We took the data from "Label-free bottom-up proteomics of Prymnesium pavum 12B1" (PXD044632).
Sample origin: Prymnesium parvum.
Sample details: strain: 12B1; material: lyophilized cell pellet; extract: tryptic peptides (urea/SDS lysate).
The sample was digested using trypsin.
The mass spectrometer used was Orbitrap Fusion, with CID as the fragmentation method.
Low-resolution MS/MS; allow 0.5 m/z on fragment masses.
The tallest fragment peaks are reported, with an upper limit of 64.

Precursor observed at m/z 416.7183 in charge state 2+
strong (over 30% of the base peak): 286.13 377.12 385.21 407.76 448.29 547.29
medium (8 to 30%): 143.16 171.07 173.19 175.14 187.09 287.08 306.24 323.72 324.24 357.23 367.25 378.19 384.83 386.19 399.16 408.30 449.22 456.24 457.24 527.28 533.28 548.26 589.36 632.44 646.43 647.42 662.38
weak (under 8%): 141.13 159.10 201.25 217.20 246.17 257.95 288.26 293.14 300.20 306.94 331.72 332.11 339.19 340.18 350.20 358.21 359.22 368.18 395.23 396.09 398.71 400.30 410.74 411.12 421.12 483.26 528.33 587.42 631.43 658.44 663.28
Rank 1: ADVVAAMR (99%)
Modified residues: none
Explained intensity: 71%
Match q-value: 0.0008
Observed mass: 831.422 Da
Order not shown by the fragments: A1-D2
Labelled peaks: y(1) = 175.14 | y(2) = 306.24 | y(3) = 377.12 | y(4) = 448.29 | y(5) = 547.29 | y(6) = 646.43 | y(6)++ = 323.72 | b(2) = 187.09 | b(3) = 286.13 | b(4) = 385.21 | b(5) = 456.24 | b(6) = 527.28 | b(7) = 658.44 | y(3)-H2O = 359.22 | b(4)-H2O = 367.25 | a(2) = 159.10 | a(4) = 357.23 | p-H2O++ = 407.76 | b(4)-H2O iso1 = 368.18 | y(3) iso1 = 378.19 | b(4) iso1 = 386.19 | y(4) iso1 = 449.22 | b(5) iso1 = 457.24 | b(6) iso1 = 528.33 | y(5) iso1 = 548.26 | y(6) iso1 = 647.42